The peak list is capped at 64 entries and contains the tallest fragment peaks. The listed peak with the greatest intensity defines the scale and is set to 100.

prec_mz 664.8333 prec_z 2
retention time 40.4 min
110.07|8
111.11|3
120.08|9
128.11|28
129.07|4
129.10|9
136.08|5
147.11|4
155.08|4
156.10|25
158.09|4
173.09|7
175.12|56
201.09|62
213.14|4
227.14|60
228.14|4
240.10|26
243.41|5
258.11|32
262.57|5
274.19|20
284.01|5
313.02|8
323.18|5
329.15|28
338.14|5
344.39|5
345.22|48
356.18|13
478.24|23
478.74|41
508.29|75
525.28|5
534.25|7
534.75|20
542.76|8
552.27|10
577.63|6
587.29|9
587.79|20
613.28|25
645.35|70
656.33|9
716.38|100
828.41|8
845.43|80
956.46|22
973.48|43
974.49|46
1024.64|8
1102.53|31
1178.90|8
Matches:
* [Acetyl]-LAEQEAHYAVR | very strong, 99%
Elemental formula: C58H89N17O19
Calculated mass: 1327.6521 Da
Protein match: GTPase IMAP family member 4 (GIMAP4, Q9NUV9)
Protein positions: 283-293
Protein's organism: Homo sapiens
Residues the ladder does not order: none
Peak identities:
110.07	immonium H
128.11	a1
136.08	immonium Y
156.10	b1
158.09	y1-NH3
173.09	internal AE-CO
175.12	y1
201.09	internal AE
227.14	b2
240.10	internal EQ-H2O
258.11	internal EQ
274.19	y2
323.18	y5++
329.15	internal AEQ
338.14	internal EAH
345.22	y3
356.18	b3
478.24	y8-H2O++
478.74	y8-NH3++
508.29	y4
542.76	y9-H2O++
587.29	y10++
613.28	b5
645.35	y5
716.38	y6
828.41	y7-NH3
845.43	y7
956.46	y8-NH3
973.48	y8
974.49	y8 M+1
1102.53	y9

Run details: The origin of the sample is Homo sapiens. Protease used: trypsin. The peptide ions were fragmented by HCD.